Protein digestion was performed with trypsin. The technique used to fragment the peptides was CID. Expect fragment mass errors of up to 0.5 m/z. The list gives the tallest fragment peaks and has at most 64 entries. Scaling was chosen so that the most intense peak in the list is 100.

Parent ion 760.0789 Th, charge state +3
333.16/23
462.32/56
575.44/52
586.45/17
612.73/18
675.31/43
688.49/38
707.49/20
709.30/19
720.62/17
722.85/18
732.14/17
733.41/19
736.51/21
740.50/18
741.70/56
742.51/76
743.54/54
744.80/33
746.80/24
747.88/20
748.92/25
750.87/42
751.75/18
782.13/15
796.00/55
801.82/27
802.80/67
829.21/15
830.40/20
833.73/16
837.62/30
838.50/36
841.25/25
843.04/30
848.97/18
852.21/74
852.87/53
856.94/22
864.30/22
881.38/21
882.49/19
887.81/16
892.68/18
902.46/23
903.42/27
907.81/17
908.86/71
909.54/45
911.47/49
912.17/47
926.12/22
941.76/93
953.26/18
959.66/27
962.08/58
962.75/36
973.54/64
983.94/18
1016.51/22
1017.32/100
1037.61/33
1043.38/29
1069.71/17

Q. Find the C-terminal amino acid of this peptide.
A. R, that is, arginine.

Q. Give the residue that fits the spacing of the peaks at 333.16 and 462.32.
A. The peaks are 129.16 apart, matching glutamate (E) with residue mass 129.04.

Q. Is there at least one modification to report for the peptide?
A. Yes, record acetylation on the N-terminus.

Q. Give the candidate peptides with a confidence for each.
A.
#1 [Acetyl]-VDVTFAPLRSLSDFLLESAR (confident, 99%)

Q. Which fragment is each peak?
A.
1017.32: b18++
802.80: y14++
973.54: b17++
962.08: y17++
462.32: y4+
796.00: b14++
852.87: b15++
575.44: y5+
911.47: y16++
675.31: b6+
688.49: y6+
1037.61: y9+
333.16: y3+
953.26: y17-H2O++
586.45: b5-H2O+
829.21: y15-H2O++

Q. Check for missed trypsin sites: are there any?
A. The count is 1, after R9.